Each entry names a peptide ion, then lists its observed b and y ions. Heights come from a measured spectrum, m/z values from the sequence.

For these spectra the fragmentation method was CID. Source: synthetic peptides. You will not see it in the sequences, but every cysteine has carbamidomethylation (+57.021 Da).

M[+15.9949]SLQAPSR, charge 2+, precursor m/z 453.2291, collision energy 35
175.119,4.76(y1) 235.075,38.09(b2) 262.151,2.38(y2) 336.195,4.76(y6^2)
348.159,59.52(b3) 359.204,85.69(y3) 430.241,90.48(y4) 476.217,30.96(b4)
547.254,33.33(b5) 558.299,100.00(y5) 671.383,38.09(y6) 731.339,2.38(b7)
758.416,7.14(y7)

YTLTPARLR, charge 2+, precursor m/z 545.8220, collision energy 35
175.119,18.01(y1) 258.174,3.00(y4^2) 265.118,15.00(b2) 288.203,9.00(y2)
306.701,21.00(y5^2) 357.224,15.00(y6^2) 378.202,3.00(b3) 402.224,2.00(b7^2)
413.767,24.00(y7^2) 444.304,8.00(y3) 458.766,8.00(b8^2) 464.290,23.00(y8^2)
479.250,12.00(b4) 515.341,18.99(y4) 576.303,4.00(b5) 612.394,100.00(y5)
647.340,6.00(b6) 713.442,17.00(y6) 803.441,14.00(b7) 826.526,11.00(y7)
916.525,18.99(b8) 927.573,2.00(y8)

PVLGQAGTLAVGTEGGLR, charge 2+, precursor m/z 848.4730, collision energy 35
310.213,12.00(b3) 345.224,2.00(y3) 367.234,5.00(b4) 402.246,12.00(y4)
486.777,3.00(y10^2) 495.293,16.00(b5) 531.289,16.00(y5) 537.301,1.00(y11^2)
565.812,2.00(y12^2) 566.330,21.00(b6) 601.330,4.00(y13^2) 623.351,7.00(b7)
632.336,16.00(y6) 665.360,4.00(y14^2) 689.358,100.00(y7) 693.870,4.00(y15^2)
724.399,10.00(b8) 750.412,12.00(y16^2) 788.426,54.98(y8) 799.947,6.00(y17^2)
837.483,10.00(b9) 859.463,68.02(y9) 908.520,18.99(b10) 972.547,37.99(y10)
1007.588,36.01(b11) 1064.610,7.00(b12) 1073.595,24.00(y11) 1130.616,89.01(y12)
1165.658,6.00(b13) 1201.654,56.98(y13) 1294.700,6.00(b14) 1329.712,13.00(y14)
1386.734,30.00(y15) 1408.743,2.00(b16) 1499.818,12.00(y16) 1521.827,5.00(b17)

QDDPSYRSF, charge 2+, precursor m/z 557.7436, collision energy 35
166.086,7.41(y1) 244.093,12.96(b2) 253.118,20.37(y2) 330.161,1.85(y5^2)
359.120,20.37(b3) 378.687,100.00(y6^2) 409.219,62.94(y3) 436.201,18.52(y7^2)
456.173,5.55(b4) 475.204,53.71(b8^2) 493.714,5.55(y8^2) 543.205,12.96(b5)